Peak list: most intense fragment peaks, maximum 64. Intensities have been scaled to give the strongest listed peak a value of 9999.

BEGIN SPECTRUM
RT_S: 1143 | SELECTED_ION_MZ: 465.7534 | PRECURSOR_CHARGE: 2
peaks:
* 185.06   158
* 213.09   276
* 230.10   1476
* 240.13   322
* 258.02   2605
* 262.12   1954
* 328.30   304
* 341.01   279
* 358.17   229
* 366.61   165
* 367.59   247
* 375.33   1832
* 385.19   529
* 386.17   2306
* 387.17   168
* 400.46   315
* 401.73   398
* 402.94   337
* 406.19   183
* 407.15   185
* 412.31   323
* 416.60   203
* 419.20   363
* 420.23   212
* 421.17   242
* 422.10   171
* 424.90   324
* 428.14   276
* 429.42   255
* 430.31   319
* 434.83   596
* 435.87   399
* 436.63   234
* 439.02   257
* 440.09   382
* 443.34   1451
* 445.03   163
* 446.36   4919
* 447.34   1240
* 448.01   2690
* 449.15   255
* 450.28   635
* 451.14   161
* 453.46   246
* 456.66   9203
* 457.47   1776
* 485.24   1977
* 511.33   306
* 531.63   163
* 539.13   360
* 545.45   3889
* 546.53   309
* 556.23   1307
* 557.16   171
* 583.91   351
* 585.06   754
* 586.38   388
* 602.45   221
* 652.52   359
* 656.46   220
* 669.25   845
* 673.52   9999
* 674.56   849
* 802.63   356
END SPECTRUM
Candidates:
  (+57.02)-AEQVALSR	0.70
  AE(+57.02)QVALSR	0.15
Protein: Glucose-6-phosphate 1-dehydrogenase (G6PD, P11413)
Peak annotations (top candidate):
230.10 → a2
240.13 → b2-H2O
258.02 → b2
262.12 → y2
375.33 → y3
386.17 → b3
387.17 → b3 isotope
446.36 → y4
447.34 → y4 isotope
456.66 → p-H2O++
485.24 → b4
545.45 → y5
546.53 → y5 isotope
556.23 → b5
557.16 → b5 isotope
656.46 → y6-NH3
669.25 → b6
673.52 → y6
674.56 → y6 isotope

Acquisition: Sample organism: Homo sapiens. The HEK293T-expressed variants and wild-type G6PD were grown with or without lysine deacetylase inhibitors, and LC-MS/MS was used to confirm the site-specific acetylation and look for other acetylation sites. The protease used was trypsin. Tandem mass spectra were obtained on LTQ Orbitrap by means of CID fragmentation. MS2 resolution: low (0.5 m/z tolerance).